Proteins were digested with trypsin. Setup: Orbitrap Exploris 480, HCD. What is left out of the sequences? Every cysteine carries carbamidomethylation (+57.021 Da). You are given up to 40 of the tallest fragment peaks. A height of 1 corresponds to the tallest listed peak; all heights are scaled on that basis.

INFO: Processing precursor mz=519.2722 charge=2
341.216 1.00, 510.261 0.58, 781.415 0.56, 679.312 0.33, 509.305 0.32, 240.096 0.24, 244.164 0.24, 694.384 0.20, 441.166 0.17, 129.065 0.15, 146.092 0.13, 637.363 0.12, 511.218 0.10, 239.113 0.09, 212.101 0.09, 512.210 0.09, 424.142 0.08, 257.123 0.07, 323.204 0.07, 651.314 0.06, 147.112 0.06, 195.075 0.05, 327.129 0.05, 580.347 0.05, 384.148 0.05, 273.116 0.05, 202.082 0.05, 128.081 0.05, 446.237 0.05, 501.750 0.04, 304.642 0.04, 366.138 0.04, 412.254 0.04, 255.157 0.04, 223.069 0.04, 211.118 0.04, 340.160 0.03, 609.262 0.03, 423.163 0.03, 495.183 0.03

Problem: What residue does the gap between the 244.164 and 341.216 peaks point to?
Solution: Here the gap is 97.052, a match for proline (P) with its residue mass of 97.053.

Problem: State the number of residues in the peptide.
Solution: Residue count: 11.

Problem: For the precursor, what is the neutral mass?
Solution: Evaluating 2 × (m/z − 1.00728) gives 1036.530 Da.

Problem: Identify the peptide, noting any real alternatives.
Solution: QQSGGAPAPPK (0.99)

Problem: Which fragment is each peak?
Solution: y3 (341.216); prec-H2O²⁺ (510.261); y9 (781.415); b8-H2O (679.312); y5 (509.305); b2-NH3 (240.096); y2 (244.164); y8 (694.384); b5-NH3 (441.166); internal GA (129.065); y7 (637.363); b6-H2O (511.218); b2-H2O (239.113); b6-NH3 (512.210); b2 (257.123); y3-H2O (323.204); y1 (147.112); b3-NH3 (327.129); y6 (580.347); b4-NH3 (384.148); internal QSG (273.116); internal SGG (202.082); y10-H2O²⁺ (446.237); y4 (412.254); y5²⁺ (255.157); b7-NH3 (609.262)

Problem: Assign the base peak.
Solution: The ion at m/z 341.216 is y3, corresponding to the last 3 residues (PPK), charge 1+.

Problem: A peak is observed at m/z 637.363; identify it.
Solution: The identity of the m/z 637.363 peak is y7: the last 7 residues (GAPAPPK), charge 1+.